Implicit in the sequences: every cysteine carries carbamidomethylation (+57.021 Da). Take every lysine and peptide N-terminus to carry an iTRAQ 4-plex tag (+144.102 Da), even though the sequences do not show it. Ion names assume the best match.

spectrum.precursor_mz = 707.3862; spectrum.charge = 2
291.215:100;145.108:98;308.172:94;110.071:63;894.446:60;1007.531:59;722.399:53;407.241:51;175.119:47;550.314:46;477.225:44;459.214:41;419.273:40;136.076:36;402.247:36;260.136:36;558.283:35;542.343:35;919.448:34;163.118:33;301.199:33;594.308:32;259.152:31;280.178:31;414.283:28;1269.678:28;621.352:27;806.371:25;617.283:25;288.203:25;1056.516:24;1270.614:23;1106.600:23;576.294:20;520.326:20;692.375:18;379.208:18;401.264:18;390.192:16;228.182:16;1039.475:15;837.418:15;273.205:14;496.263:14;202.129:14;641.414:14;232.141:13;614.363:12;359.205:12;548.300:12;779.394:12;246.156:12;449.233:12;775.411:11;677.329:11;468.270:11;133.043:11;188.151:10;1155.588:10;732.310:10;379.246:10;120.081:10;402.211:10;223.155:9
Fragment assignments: 291.215 y1 +K, 419.273 y2 +Q, 550.314 y3 +M, 621.352 y4 +A, 722.399 y5 +T, 837.418 y6 +D, 894.446 y7 +G, 1007.531 y8 +L, 1106.600 y9 +V, 308.172 b1 +Y, 407.241 b2 +V, 520.326 b3 +L, 692.375 b5 +GD, 273.205 y1-H2O, 401.264 y2-H2O, 402.247 y2-NH3, 775.411 b6-H2O, 280.178 a1, 379.246 a2, 136.076 imm Y, 145.108 cleaved tag
Leading candidate: YVLGDTAMQK (0.99)
Mods: only the fixed ones
Chemical formula: C57[13C]6H104N14[15N]2O18S
Calculated mass: 1412.7577 Da
Explained intensity: 48%
Bond coverage: 9 of 9
Protein match: Ubiquitin-like modifier-activating enzyme 6 (Uba6, Q8C7R4)
Species: Mus musculus

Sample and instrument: The biological material was derived from Mus musculus. Experimental condition: material: sperm; itraq mix: Cmtm4 knockout and wild type. Protein cleavage by trypsin. These spectra were measured on Q Exactive.